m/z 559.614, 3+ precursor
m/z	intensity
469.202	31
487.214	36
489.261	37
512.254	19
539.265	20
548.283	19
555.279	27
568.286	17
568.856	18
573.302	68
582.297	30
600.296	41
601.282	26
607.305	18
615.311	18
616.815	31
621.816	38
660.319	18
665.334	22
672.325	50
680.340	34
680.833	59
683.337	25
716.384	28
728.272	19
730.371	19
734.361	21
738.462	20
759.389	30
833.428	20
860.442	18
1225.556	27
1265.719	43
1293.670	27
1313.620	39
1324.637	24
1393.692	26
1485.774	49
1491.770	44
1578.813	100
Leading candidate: TAQDALTSVKESEVAQ, highly likely, 85%
Modified residues: none
Theoretical neutral mass: 1675.8265 Da
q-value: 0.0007
Measured neutral mass: 1675.820 Da
Order not fixed by the main ion series: T1-A5, T7-E13, A15-Q16
Peaks accounted for:
* 469.202 = b5-H2O
* 487.214 = b5
* 539.265 = y10++
* 582.297 = b6-H2O
* 600.296 = b6
* 607.305 = b12-H2O++
* 672.325 = b13-NH3++
* 680.340 = y13-NH3++
* 680.833 = b13++
* 683.337 = b7-H2O
* 730.371 = b14++

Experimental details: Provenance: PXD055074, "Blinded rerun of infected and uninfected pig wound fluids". Organism: Sus scrofa domesticus. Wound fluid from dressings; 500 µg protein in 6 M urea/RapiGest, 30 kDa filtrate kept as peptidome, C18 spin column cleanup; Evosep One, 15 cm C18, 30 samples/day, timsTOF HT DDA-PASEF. Sample details: material: wound fluid from dressing; time: 24 hours post infection (day 1); extract: endogenous peptides (30 kDa filtrate). The sample was digested using trypsin. Instrument = timsTOF HT.